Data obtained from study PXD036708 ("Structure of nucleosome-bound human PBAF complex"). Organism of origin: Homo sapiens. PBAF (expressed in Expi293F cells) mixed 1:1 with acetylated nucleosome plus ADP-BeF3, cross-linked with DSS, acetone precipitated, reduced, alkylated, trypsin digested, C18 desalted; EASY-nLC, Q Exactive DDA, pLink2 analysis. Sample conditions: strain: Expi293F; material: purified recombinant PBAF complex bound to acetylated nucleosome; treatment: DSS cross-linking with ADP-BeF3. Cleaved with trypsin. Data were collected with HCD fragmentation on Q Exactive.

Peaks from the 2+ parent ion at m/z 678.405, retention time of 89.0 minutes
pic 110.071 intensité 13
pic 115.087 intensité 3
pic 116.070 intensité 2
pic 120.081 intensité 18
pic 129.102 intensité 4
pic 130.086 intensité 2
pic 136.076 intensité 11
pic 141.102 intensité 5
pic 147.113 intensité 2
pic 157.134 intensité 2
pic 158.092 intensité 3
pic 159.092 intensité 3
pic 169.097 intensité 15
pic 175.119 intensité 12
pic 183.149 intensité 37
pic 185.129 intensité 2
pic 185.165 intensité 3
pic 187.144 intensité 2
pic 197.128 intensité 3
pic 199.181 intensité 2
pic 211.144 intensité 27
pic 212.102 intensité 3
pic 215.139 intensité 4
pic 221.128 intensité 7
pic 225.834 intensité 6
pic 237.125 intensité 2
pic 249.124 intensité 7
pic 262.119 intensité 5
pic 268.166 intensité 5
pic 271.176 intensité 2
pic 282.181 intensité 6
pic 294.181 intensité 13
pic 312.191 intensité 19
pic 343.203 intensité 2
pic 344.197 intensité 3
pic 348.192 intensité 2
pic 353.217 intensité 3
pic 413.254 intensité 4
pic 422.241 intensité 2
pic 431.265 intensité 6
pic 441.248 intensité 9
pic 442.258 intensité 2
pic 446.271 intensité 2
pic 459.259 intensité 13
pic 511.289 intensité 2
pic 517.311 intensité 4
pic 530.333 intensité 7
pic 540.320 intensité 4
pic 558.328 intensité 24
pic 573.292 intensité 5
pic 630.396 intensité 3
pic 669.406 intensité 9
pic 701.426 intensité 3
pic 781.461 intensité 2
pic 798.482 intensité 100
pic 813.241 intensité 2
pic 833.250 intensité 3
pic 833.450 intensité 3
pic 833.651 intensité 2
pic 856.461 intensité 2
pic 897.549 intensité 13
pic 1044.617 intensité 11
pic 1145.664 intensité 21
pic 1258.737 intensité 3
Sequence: PLTFVPAIASAIR (very high, 99%)
PTMs: none
Monoisotopic mass: 1354.7973 Da
Share of listed intensity explained: 83%
Bonds covered: 9 of 12
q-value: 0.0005
Source protein: SWI/SNF-related matrix-associated actin-dependent regulator of chromatin subfamily B member 1 (SMARCB1, Q12824)
Termini: one end was not made by the enzyme
Peak assignments: immonium F (120.081); int. PA-28 (141.102); int. AI-28 (157.134); y1-17 (158.092); int. PA (169.097); y1 (175.119); a2 (183.149); int. AI (185.129); int. LT-28 (187.144); int. VP (197.128); b2 (211.144); int. LT (215.139); int. TF-28 (221.128); int. TF (249.124); int. VPA (268.166); y2-17 (271.176); int. PAI (282.181); b3-18 (294.181); b3 (312.191); int. FVP (344.197); int. TFV (348.192); int. PAIA (353.217); a4 (431.265); b4-18 (441.248); y4 (446.271); b4 (459.259); int. PAIASA (511.289); y5 (517.311); a5 (530.333); b5-18 (540.320); b5 (558.328); y6 (630.396); prec-18(2+) (669.406); y7 (701.426); y8-17 (781.461); y8 (798.482); y9 (897.549); y10 (1044.617); y11 (1145.664)